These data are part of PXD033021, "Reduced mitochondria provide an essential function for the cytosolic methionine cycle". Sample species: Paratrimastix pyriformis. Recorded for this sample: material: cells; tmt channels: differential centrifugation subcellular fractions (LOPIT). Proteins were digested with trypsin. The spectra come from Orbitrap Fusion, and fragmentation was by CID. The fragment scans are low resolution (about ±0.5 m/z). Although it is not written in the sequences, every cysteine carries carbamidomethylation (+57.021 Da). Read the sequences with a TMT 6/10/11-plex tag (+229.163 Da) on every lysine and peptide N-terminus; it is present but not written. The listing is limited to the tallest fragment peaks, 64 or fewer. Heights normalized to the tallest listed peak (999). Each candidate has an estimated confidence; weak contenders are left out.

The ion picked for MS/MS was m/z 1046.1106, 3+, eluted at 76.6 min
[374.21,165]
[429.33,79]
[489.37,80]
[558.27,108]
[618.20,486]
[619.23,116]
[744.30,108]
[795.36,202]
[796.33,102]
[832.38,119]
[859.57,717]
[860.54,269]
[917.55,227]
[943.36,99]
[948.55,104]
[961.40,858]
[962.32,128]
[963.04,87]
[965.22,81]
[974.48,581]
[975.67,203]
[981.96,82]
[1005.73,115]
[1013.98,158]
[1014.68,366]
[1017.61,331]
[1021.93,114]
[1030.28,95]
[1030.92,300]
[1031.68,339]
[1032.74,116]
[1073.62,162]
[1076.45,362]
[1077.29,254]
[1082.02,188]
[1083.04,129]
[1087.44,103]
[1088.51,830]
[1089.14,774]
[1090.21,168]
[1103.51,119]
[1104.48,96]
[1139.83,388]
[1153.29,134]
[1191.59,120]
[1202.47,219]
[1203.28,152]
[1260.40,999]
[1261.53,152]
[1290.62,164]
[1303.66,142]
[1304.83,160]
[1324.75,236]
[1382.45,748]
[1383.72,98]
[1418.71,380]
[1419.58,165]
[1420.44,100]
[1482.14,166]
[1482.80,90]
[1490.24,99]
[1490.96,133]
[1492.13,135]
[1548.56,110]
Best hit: GAAEGEDDEAEDEERLDDEVDEDQAR [very strong]
Elemental formula: C120[13C]4H191N34[15N]O60
Precursor mass error: +0.8 ppm
Bond coverage: 19 of 25
Protein match: DNA-directed RNA polymerase subunit (PAPYR_4329, A0ABQ8UK52)
Residues: 1508-1533
Fragment ions: b21(2+) 1260.40, y8 961.40, b18(2+) 1088.51, b23(2+) 1382.45, b7 859.57, b8 974.48, y5 618.20, y19(2+) 1139.83, b12 1418.71, y9 1076.45, y17(2+) 1017.61, b17(2+) 1030.92, b7 iso1 860.54, y9 iso1 1077.29, b22(2+) 1324.75, b20(2+) 1202.47, b8 iso1 975.67, y13(2+) 795.36, y18(2+) 1082.02, y3 374.21, b12 iso1 1419.58, y11 1304.83, b11 1303.66, b19(2+) 1153.29, y8 iso1 962.32, y10 1191.59, y7 832.38, b9 1103.51, y5 iso1 619.23, b17-H2O(2+) 1021.93, b4 558.27, b6 744.30, y8-H2O 943.36, b9 iso1 1104.48, y16(2+) 981.96, y4 489.37, b3 429.33